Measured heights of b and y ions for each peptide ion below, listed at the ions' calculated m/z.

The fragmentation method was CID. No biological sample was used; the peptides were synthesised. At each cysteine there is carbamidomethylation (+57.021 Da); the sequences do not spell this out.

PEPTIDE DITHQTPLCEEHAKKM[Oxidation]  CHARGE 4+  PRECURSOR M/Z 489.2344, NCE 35
141.419 : 1 = y(3)³⁺
147.578 : 1 = y(2)²⁺
165.098 : 1 = y(4)³⁺
166.053 : 2 = y(1)
211.625 : 1 = y(3)²⁺
229.118 : 29 = b(2)
234.116 : 1 = b(4)²⁺
247.144 : 2 = y(4)²⁺
294.148 : 1 = y(2)
296.813 : 1 = y(7)³⁺
330.166 : 1 = b(3)
350.157 : 5 = y(8)³⁺
380.195 : 5 = y(6)²⁺
422.243 : 4 = y(3)
444.716 : 17 = y(7)²⁺
453.738 : 7 = b(8)²⁺
453.885 : 7 = y(11)³⁺
467.225 : 12 = b(4)
493.280 : 2 = y(4)
496.571 : 1 = y(12)³⁺
511.565 : 1 = b(13)³⁺
533.753 : 2 = b(9)²⁺
542.257 : 10 = y(13)³⁺
554.263 : 1 = b(14)³⁺
581.273 : 26 = y(9)²⁺
595.283 : 6 = b(5)
598.274 : 3 = b(10)²⁺
629.800 : 90 = y(10)²⁺
630.339 : 100 = y(5)
680.323 : 6 = y(11)²⁺
696.331 : 17 = b(6)
731.325 : 1 = b(12)²⁺
744.353 : 8 = y(12)²⁺
759.382 : 1 = y(6)
793.384 : 1 = b(7)
830.891 : 1 = b(14)²⁺
863.406 : 1 = y(14)²⁺
888.424 : 1 = y(7)
906.468 : 1 = b(8)
1048.455 : 1 = y(8)
1066.499 : 1 = b(9)
1161.539 : 1 = y(9)
1195.541 : 1 = b(10)
1258.592 : 1 = y(10)

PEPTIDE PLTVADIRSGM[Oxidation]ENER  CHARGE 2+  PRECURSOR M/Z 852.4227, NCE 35
304.162 : 2 = y(2)
312.192 : 4 = b(3)
411.260 : 1 = b(4)
418.204 : 13 = y(3)
477.274 : 3 = b(9)²⁺
482.297 : 5 = b(5)
497.722 : 2 = y(8)²⁺
505.785 : 2 = b(10)²⁺
547.247 : 3 = y(4)
554.264 : 100 = y(9)²⁺
579.303 : 14 = b(11)²⁺
597.324 : 62 = b(6)
611.778 : 2 = y(10)²⁺
647.296 : 5 = y(11)²⁺
694.282 : 3 = y(5)
696.830 : 4 = y(12)²⁺
700.846 : 5 = b(13)²⁺
747.354 : 9 = y(13)²⁺
751.304 : 8 = y(6)
765.367 : 5 = b(14)²⁺
803.896 : 14 = y(14)²⁺
838.336 : 21 = y(7)
866.509 : 10 = b(8)
953.541 : 4 = b(9)
994.437 : 3 = y(8)
1010.563 : 3 = b(10)
1107.521 : 61 = y(9)
1157.598 : 2 = b(11)
1222.548 : 13 = y(10)
1286.641 : 13 = b(12)
1293.585 : 2 = y(11)
1392.654 : 1 = y(12)
1400.684 : 4 = b(13)
1493.701 : 1 = y(13)
1529.726 : 20 = b(14)

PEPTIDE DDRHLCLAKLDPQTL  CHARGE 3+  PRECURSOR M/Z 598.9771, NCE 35
194.085 : 1 = b(3)²⁺
231.061 : 1 = b(2)
233.150 : 8 = y(2)
262.614 : 1 = b(4)²⁺
319.156 : 1 = b(5)²⁺
361.208 : 1 = y(3)
387.162 : 19 = b(3)
399.172 : 9 = b(6)²⁺
443.256 : 1 = y(8)²⁺
455.714 : 4 = b(7)²⁺
458.261 : 12 = y(4)
491.232 : 7 = b(8)²⁺
524.221 : 10 = b(4)
573.288 : 6 = y(5)
579.813 : 4 = y(10)²⁺
611.822 : 5 = b(10)²⁺
636.355 : 4 = y(11)²⁺
637.305 : 4 = b(5)
669.335 : 100 = b(11)²⁺
686.372 : 2 = y(6)
717.862 : 4 = b(12)²⁺
781.891 : 86 = b(13)²⁺
782.935 : 20 = y(13)²⁺
797.336 : 4 = b(6)
814.467 : 4 = y(7)
832.415 : 34 = b(14)²⁺
840.448 : 2 = y(14)²⁺
885.504 : 2 = y(8)
910.420 : 2 = b(7)
981.457 : 4 = b(8)
998.588 : 2 = y(9)
1109.552 : 1 = b(9)
1158.619 : 1 = y(10)
1222.636 : 1 = b(10)
1271.703 : 1 = y(11)
1337.663 : 1 = b(11)
1434.716 : 1 = b(12)

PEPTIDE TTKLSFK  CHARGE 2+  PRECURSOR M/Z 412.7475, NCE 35
147.113 : 13 = y(1)
203.103 : 18 = b(2)
266.160 : 2 = b(5)²⁺
294.181 : 9 = y(2)
311.700 : 23 = y(5)²⁺
331.198 : 7 = b(3)
339.695 : 5 = b(6)²⁺
362.224 : 40 = y(6)²⁺
444.282 : 8 = b(4)
494.297 : 58 = y(4)
531.314 : 9 = b(5)
622.392 : 100 = y(5)
678.382 : 21 = b(6)
723.440 : 9 = y(6)

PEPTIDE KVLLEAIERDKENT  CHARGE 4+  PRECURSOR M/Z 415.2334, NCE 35
120.066 : 1 = y(1)
171.131 : 1 = b(3)²⁺
227.673 : 6 = b(4)²⁺
234.108 : 1 = y(2)
246.127 : 1 = y(4)²⁺
292.194 : 25 = b(5)²⁺
327.713 : 11 = b(6)²⁺
335.505 : 9 = y(8)³⁺
341.255 : 28 = b(3)
351.554 : 1 = b(9)³⁺
359.184 : 29 = y(9)³⁺
363.151 : 1 = y(3)
381.691 : 3 = y(6)²⁺
384.255 : 4 = b(7)²⁺
402.198 : 6 = y(10)³⁺
432.594 : 1 = b(11)³⁺
439.893 : 3 = y(11)³⁺
446.212 : 23 = y(7)²⁺
454.339 : 38 = b(4)
475.608 : 1 = b(12)³⁺
477.588 : 1 = y(12)³⁺
491.246 : 1 = y(4)
502.754 : 53 = y(8)²⁺
513.623 : 6 = b(13)³⁺
538.273 : 100 = y(9)²⁺
583.381 : 17 = b(5)
584.340 : 10 = b(10)²⁺
602.794 : 20 = y(10)²⁺
606.273 : 1 = y(5)
648.388 : 1 = b(11)²⁺
654.419 : 6 = b(6)
659.336 : 1 = y(11)²⁺
712.909 : 1 = b(12)²⁺
762.374 : 1 = y(6)
765.412 : 1 = y(13)²⁺
767.503 : 1 = b(7)
896.545 : 1 = b(8)

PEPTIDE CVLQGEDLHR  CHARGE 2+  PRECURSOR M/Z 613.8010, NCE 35
175.119 : 4 = y(1)
260.106 : 41 = b(2)
312.178 : 12 = y(2)
335.169 : 1 = y(5)²⁺
363.680 : 3 = y(6)²⁺
373.190 : 33 = b(3)
425.262 : 17 = y(3)
427.709 : 4 = y(7)²⁺
484.251 : 37 = y(8)²⁺
501.249 : 14 = b(4)
533.786 : 8 = y(9)²⁺
540.289 : 21 = y(4)
558.270 : 6 = b(5)
669.331 : 16 = y(5)
687.313 : 6 = b(6)
726.353 : 100 = y(6)
802.340 : 7 = b(7)
854.411 : 52 = y(7)
915.424 : 7 = b(8)
967.496 : 83 = y(8)
1052.483 : 21 = b(9)

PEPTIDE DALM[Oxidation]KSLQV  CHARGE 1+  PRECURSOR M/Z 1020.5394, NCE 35
300.155 : 3 = b(3)
359.229 : 1 = y(3)
446.261 : 1 = y(4)
447.191 : 29 = b(4)
574.356 : 19 = y(5)
575.286 : 18 = b(5)
662.318 : 24 = b(6)
721.391 : 16 = y(6)
775.402 : 63 = b(7)
834.475 : 14 = y(7)
903.460 : 100 = b(8)
905.512 : 42 = y(8)

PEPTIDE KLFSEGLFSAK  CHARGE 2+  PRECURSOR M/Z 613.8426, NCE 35
218.150 : 2 = y(2)
242.186 : 8 = b(2)
283.171 : 1 = y(5)²⁺
303.168 : 1 = b(5)²⁺
305.182 : 8 = y(3)
376.203 : 1 = y(7)²⁺
388.221 : 1 = b(7)²⁺
389.255 : 6 = b(3)
419.719 : 1 = y(8)²⁺
452.250 : 9 = y(4)
461.755 : 1 = b(8)²⁺
476.287 : 3 = b(4)
493.253 : 1 = y(9)²⁺
505.271 : 1 = b(9)²⁺
540.790 : 1 = b(10)²⁺
549.795 : 1 = y(10)²⁺
565.334 : 3 = y(5)
605.329 : 62 = b(5)
622.356 : 20 = y(6)
662.351 : 1 = b(6)
751.398 : 13 = y(7)
775.435 : 7 = b(7)
838.430 : 42 = y(8)
922.503 : 7 = b(8)
985.499 : 100 = y(9)
1009.535 : 5 = b(9)
1080.572 : 13 = b(10)
1098.583 : 61 = y(10)

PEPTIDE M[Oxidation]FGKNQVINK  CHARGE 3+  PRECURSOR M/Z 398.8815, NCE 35
131.081 : 1 = y(2)²⁺
147.113 : 4 = y(1)
187.624 : 1 = y(3)²⁺
237.158 : 2 = y(4)²⁺
240.617 : 1 = b(4)²⁺
261.156 : 6 = y(2)
295.111 : 9 = b(2)
297.639 : 2 = b(5)²⁺
301.187 : 1 = y(5)²⁺
352.133 : 4 = b(3)
361.668 : 13 = b(6)²⁺
374.240 : 60 = y(3)
411.202 : 14 = b(7)²⁺
422.256 : 2 = y(7)²⁺
450.767 : 100 = y(8)²⁺
467.744 : 4 = b(8)²⁺
473.308 : 18 = y(4)
480.228 : 4 = b(4)
524.301 : 23 = y(9)²⁺
594.270 : 2 = b(5)
601.367 : 2 = y(5)
715.410 : 2 = y(6)
722.329 : 4 = b(6)
821.397 : 1 = b(7)
843.505 : 1 = y(7)
900.526 : 1 = y(8)
934.482 : 1 = b(8)

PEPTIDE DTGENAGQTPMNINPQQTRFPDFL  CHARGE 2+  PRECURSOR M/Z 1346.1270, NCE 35
394.197 : 1 = y(3)
403.146 : 1 = b(4)
491.250 : 6 = y(4)
517.189 : 1 = b(5)
588.226 : 4 = b(6)
638.318 : 7 = y(5)
645.247 : 1 = b(7)
738.386 : 3 = y(12)²⁺
773.306 : 6 = b(8)
794.420 : 17 = y(6)
795.407 : 8 = y(13)²⁺
860.927 : 1 = y(14)²⁺
874.354 : 17 = b(9)
895.467 : 27 = y(7)
909.454 : 5 = y(15)²⁺
959.978 : 2 = y(16)²⁺
971.406 : 4 = b(10)
1023.526 : 12 = y(8)
1027.471 : 1 = b(19)²⁺
1052.518 : 9 = y(18)²⁺
1101.006 : 3 = b(20)²⁺
1102.447 : 6 = b(11)
1145.058 : 3 = y(20)²⁺
1149.532 : 2 = b(21)²⁺
1151.584 : 5 = y(9)
1207.046 : 9 = b(22)²⁺
1209.579 : 2 = y(21)²⁺
1216.490 : 4 = b(12)
1248.637 : 100 = y(10)
1280.580 : 18 = b(23)²⁺
1288.614 : 4 = y(23)²⁺
1329.574 : 18 = b(13)
1362.680 : 66 = y(11)
1443.617 : 23 = b(14)
1475.764 : 10 = y(12)
1540.670 : 3 = b(15)
1589.807 : 15 = y(13)
1668.728 : 3 = b(16)
1720.848 : 1 = y(14)
1796.787 : 5 = b(17)
1817.900 : 55 = y(15)
1897.834 : 3 = b(18)
1918.948 : 16 = y(16)